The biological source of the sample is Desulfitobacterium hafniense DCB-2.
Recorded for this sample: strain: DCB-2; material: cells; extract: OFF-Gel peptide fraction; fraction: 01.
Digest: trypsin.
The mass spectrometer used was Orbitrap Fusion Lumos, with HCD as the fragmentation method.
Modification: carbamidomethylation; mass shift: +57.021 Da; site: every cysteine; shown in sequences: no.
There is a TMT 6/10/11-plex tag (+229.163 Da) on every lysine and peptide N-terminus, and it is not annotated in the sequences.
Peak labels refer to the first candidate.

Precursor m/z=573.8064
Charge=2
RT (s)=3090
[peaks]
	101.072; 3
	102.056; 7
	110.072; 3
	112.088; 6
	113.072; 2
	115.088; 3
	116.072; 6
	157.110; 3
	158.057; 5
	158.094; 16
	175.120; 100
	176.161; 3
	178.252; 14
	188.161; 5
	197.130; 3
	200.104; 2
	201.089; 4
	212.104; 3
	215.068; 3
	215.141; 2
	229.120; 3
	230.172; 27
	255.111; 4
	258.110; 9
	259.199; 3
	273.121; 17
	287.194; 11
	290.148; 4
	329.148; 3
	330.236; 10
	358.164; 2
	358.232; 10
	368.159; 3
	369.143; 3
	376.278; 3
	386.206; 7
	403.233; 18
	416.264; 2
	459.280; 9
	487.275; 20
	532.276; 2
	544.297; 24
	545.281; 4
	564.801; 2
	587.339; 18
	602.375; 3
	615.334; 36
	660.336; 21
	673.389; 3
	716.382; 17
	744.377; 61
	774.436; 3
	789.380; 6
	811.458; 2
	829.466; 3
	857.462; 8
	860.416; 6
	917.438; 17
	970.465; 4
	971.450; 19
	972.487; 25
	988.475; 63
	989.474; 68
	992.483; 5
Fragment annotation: [(175.120, "y1"), (290.148, "y2"), (403.233, "y3"), (532.276, "y4"), (660.336, "y6"), (789.380, "y7"), (860.416, "y8"), (287.194, "b1"), (358.232, "b2"), (487.275, "b3"), (544.297, "b4"), (615.334, "b5"), (744.377, "b6"), (857.462, "b7"), (972.487, "b8"), (157.110, "y1-H2O"), (158.094, "y1-NH3"), (273.121, "y2-NH3"), (386.206, "y3-NH3"), (259.199, "a1"), (330.236, "a2"), (459.280, "a3"), (587.339, "a5"), (716.382, "a6"), (829.466, "a7"), (564.801, "parent-H2O^2"), (201.089, "internal AE"), (229.120, "internal LD"), (258.110, "internal AEG"), (329.148, "internal AEGA"), (358.164, "internal Q[Deamidated]LD"), (102.056, "immonium E"), (112.088, "immonium R-NH3"), (230.172, "tag ion")]
Peptide call: GAEGAQ[Deamidated]LDR (0.99)
Precursor mass error: +9.0 ppm
Matched intensity: 66%
Source protein: YlqD protein (Dhaf_0734, B8FW12)
Position in protein: 57-65
Taxon: Desulfitobacterium hafniense
Neutral mass: 1145.598 Da
Stretches of unproven order: none